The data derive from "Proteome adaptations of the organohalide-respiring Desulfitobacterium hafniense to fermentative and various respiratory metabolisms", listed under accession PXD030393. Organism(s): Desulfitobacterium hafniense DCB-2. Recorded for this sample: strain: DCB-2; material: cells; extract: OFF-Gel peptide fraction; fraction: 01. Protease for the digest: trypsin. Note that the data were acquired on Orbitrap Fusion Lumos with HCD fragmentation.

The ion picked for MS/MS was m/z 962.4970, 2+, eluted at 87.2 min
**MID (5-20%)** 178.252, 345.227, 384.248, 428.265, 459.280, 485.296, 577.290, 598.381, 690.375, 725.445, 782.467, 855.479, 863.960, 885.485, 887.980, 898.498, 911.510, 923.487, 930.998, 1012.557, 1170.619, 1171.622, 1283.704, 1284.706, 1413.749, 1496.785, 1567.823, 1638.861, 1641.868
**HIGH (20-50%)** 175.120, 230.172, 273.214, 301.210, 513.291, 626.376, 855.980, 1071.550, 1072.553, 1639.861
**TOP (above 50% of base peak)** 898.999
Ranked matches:
- [TMT6plex]-AM[Oxidation]ELVGETLNEM[Oxidation]GLR	highly likely, 90%
PTMs: a TMT 6/10/11-plex tag on the N-terminus, oxidation on M2 and oxidation on M12
Elemental formula: C77[13C]4H139N20[15N]O28S2
Cleavages seen: 5 of 14
Taxon: Desulfitobacterium hafniense
Order not shown by the fragments: M2-E3, V5-M12, G13-L14
Fragment ions:
y1+: 175.120
cleaved tag: 230.172
a1+: 273.214
b1+: 301.210
y3+: 345.227
b2-CH4SO+: 384.248
y4-CH4SO+: 428.265
b3-CH4SO+: 513.291
b3+: 577.290
b4-CH4SO+: 626.376
b4+: 690.375
b5-CH4SO+: 725.445
b6-CH4SO+: 782.467
y8-CH4SO+: 885.485
b7-CH4SO+: 911.510
b8-CH4SO+: 1012.557
y10-CH4SO+: 1071.550
y10-CH4SO+ isotope: 1072.553
y11-CH4SO+: 1170.619
b9-H2O+: 1171.622
y12-CH4SO+: 1283.704